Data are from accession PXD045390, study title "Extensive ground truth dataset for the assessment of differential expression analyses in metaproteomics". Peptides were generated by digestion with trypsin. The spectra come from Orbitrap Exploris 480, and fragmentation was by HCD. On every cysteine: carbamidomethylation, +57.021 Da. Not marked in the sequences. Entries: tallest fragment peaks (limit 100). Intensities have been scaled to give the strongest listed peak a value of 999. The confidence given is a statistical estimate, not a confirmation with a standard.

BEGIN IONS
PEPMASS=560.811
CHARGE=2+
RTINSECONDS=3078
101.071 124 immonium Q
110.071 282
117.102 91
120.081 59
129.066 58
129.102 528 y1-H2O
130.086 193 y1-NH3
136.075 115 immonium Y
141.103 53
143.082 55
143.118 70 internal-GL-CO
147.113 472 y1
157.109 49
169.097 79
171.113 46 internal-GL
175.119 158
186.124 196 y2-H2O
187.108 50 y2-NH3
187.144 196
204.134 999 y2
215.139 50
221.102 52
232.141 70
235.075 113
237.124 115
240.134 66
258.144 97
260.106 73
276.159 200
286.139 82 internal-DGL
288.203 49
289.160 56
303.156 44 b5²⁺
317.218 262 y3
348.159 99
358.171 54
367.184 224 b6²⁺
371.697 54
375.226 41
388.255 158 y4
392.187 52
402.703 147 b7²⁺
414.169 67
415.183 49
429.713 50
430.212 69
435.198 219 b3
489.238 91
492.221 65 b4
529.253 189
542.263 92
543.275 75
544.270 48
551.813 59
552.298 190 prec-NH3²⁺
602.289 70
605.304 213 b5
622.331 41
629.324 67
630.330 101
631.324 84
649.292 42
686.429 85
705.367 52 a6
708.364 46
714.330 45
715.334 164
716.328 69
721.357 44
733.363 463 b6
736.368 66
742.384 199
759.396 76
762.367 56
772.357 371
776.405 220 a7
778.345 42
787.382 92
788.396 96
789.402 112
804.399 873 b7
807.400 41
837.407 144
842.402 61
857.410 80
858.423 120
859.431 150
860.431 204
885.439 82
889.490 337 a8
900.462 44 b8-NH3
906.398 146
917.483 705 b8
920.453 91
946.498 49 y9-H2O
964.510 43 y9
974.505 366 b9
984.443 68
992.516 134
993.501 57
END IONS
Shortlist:
- RYDGLQALGK [99%]
PTMs: none; Formula: C49H81N15O15; Monoisotopic mass: 1119.6037 Da; Matched intensity: 54%; Backbone bonds with an ion: 8 of 9; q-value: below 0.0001; Order not shown by the fragments: Y2-D3